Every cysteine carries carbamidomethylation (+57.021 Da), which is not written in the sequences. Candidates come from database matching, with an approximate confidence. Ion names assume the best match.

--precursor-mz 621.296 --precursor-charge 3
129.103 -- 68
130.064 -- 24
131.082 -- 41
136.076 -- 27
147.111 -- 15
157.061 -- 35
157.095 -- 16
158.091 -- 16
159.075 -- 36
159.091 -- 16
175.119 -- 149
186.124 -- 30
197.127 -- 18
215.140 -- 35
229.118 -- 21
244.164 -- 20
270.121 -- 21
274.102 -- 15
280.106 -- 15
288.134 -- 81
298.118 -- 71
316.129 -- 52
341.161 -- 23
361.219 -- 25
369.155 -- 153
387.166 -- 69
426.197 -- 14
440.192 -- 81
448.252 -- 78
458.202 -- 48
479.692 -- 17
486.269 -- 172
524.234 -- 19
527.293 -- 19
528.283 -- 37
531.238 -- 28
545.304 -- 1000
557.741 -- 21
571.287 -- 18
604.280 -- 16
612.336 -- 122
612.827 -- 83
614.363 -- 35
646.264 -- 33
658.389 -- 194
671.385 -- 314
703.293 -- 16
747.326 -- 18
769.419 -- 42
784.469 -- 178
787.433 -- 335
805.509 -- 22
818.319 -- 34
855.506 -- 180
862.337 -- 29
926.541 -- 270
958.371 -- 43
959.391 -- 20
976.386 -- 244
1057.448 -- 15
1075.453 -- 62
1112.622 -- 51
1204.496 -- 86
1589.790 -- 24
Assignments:
- y1, 175.119
- y3, 361.219
- y4, 448.252
- y5, 545.304
- y6, 658.389
- y7, 787.433
- b2, 159.075
- b3, 274.102
- b5, 531.238
- b6, 646.264
- b8, 862.337
- b10, 976.386
- b11, 1075.453
- b12, 1204.496
- y1-17, 158.091
- y5-18, 527.293
- y5-17, 528.283
- y7-18, 769.419
- b10-18, 958.371
- b10-18(2+), 479.692
- b11-18, 1057.448
- a2, 131.082
- int. GV-28, 129.103
- int. GV, 157.095
- int. VE, 229.118
Rank 1: SADKEDTDGGVELPSSVR [99%]
Molecular formula: C75H124N22O33
Bonds covered: 12 of 17
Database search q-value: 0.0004
Source protein: C3H1-type domain-containing protein (BJF96_g7871, A0AA45AJ68)
Residues: 779-796
Organism: Verticillium dahliae
Stretches of unproven order: S1-A2, K4-E5, T7-D8, S16-V17

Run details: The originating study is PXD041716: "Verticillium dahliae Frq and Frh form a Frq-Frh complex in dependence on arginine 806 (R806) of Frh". Sampled organism(s): Verticillium dahliae JR2. The study tests whether the clock proteins Frq and Frh of the plant pathogenic fungus Verticillium dahliae form a complex, and whether this depends on arginine 806 of Frh. GFP pull-downs from strains expressing Frh-GFP or Frh(R806H)-GFP were compared with a wild-type control carrying free GFP, in three biological replicates. Conditions of this sample: strain: JR2; material: mycelium; medium: simulated xylem medium; time: 2 days; extract: GFP pull-down eluate. Cleaved with trypsin. Acquired on Q Exactive HF. Multiply charged fragments may be listed at their singly charged m/z, since the data were charge-deconvoluted.